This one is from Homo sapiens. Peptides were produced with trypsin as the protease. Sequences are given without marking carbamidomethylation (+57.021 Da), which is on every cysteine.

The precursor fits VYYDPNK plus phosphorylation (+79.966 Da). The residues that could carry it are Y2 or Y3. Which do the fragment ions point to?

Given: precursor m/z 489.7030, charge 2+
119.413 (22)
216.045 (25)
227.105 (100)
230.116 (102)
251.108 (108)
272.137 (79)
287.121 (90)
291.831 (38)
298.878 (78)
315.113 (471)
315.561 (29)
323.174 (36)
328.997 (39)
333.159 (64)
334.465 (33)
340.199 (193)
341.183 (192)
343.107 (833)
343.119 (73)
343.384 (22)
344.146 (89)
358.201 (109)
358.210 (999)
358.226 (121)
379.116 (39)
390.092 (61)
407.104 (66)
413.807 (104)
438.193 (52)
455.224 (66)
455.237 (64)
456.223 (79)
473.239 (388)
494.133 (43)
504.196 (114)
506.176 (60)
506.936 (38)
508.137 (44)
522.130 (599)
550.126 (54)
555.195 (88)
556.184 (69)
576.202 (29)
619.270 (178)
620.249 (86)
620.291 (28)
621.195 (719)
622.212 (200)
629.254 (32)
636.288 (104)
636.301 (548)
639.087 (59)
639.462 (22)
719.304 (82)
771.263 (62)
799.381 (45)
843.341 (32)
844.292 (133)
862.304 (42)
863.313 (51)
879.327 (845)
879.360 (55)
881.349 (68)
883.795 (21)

The site is Y2, that is, VY(ph)YDPNK. The site that agrees with b2 at 343.107 and y5 at 636.301 is Y2 and not Y3.

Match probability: 0.99
Explained peaks: 315.113 -> a2, 340.199 -> y3-H2O, 341.183 -> y3-NH3, 343.107 -> b2, 358.210 -> y3, 407.104 -> Y(ph)Y internal, 455.224 -> y4-H2O, 473.239 -> y4, 506.176 -> b3, 522.130 -> Y(ph)YD internal, 619.270 -> y5-NH3, 621.195 -> b4, 636.301 -> y5, 862.304 -> y6-NH3, 879.327 -> y6